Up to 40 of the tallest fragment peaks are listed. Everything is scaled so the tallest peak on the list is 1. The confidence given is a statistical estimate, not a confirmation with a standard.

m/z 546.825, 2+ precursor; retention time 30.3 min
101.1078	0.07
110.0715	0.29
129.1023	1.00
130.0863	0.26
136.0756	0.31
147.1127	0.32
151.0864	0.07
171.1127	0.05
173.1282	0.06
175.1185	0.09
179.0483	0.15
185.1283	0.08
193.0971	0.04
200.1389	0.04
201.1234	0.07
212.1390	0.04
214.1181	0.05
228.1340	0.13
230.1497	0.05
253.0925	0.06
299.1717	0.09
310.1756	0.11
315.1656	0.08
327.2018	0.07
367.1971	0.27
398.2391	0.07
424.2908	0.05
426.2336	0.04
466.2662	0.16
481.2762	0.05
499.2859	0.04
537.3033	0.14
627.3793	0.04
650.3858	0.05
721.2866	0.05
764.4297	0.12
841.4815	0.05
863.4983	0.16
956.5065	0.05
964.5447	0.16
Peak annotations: y1 +K at 147.11, y2 +Y at 310.18, y3 +G at 367.20, y4 +V at 466.27, y5 +A at 537.30, y6 +L at 650.39, y7 +N at 764.43, y8 +V at 863.50, y9 +T at 964.54, b2 +KT at 230.15, b6 at 627.38, y1-H2O at 129.10, y1-NH3 at 130.09, b2-H2O at 212.14, b4-NH3 at 426.23, a1 at 101.11, int(AV) at 171.11, int(TV-CO) at 173.13, int(LA) at 185.13, int(NL-CO) at 200.14, int(TV) at 201.12, int(VN) at 214.12, int(NL) at 228.13, int(NLA) at 299.17, int(TVN) at 315.17, int(VNL) at 327.20, int(VNLA) at 398.24, immonium Y at 136.08
First choice: KTVNLAVGYK
Reliability: high, 99%
Modifications: none
Monoisotopic mass: 1091.6339 Da
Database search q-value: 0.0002
Neutral mass: 1091.635 Da

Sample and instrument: The sample analysed here came from Synechococcus elongatus PCC 7942 = FACHB-805. Sample conditions: strain: PCC 7942; material: isolated thylakoid membranes; genotype: wild type; medium: BG11; treatment: growth light (40 µmol photons m-2 s-1); time: 14 days. Digestion protease: trypsin. The peptides were measured on Q Exactive.